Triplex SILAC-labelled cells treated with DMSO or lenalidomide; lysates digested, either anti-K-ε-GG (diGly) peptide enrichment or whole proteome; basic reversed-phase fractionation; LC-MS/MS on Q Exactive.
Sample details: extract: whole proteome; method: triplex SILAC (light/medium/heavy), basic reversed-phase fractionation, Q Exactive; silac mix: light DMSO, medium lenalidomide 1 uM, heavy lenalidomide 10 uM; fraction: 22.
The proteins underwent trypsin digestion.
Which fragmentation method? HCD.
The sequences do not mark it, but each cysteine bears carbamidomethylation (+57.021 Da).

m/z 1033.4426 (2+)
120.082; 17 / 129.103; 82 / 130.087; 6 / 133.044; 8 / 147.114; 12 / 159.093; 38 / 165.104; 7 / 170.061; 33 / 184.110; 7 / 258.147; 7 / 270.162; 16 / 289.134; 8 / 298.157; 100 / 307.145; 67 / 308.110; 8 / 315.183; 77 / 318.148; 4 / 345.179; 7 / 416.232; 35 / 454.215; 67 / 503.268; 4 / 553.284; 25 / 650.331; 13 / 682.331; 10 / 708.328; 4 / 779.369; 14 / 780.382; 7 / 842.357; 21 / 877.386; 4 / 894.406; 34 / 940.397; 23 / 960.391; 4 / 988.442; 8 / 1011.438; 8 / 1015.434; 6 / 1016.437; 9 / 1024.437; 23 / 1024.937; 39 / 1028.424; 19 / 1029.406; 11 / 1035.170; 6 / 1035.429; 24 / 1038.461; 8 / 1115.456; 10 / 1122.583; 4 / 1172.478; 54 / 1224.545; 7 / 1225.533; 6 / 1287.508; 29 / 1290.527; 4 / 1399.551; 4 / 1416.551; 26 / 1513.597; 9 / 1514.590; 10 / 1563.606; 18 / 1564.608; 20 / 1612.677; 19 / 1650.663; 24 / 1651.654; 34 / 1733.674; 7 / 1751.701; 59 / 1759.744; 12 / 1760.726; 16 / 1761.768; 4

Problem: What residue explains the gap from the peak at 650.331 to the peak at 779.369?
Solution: The observed gap, 129.038, agrees with the residue mass of glutamate (E), 129.043.

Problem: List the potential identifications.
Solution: WKTSFEDGSGECEVFCK - 99%

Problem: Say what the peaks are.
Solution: [(120.08, "immonium F"), (129.10, "y1-H2O"), (130.09, "y1-NH3"), (133.04, "immonium C(cam)"), (147.11, "y1"), (159.09, "immonium W"), (289.13, "y2-H2O"), (298.16, "b2-NH3"), (307.15, "y2"), (308.11, "internal FC"), (315.18, "b2"), (416.23, "b3"), (454.22, "y3"), (503.27, "b4"), (553.28, "y4"), (650.33, "b5"), (682.33, "y5"), (779.37, "b6"), (842.36, "y6"), (877.39, "b7-NH3"), (894.41, "b7"), (940.40, "y16++"), (960.39, "b16++"), (1024.44, "precursor-H2O++"), (1024.94, "precursor-NH3++"), (1028.42, "y8"), (1038.46, "b9"), (1115.46, "y9"), (1172.48, "y10"), (1287.51, "y11"), (1416.55, "y12"), (1513.60, "b13"), (1514.59, "b13 isotope"), (1563.61, "y13"), (1564.61, "y13 isotope"), (1612.68, "b14"), (1650.66, "y14"), (1651.65, "y14 isotope"), (1733.67, "y15-H2O"), (1751.70, "y15"), (1759.74, "b15")]

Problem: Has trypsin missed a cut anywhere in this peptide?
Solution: Missed sites: 1, after K2.

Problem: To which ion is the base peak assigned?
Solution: m/z 298.157: b2-NH3, the first 2 residues (WK), charge 1+ after loss of ammonia.

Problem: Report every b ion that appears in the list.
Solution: b2, b3, b4, b5, b6, b7, b9, b13, b14, b15 and b16.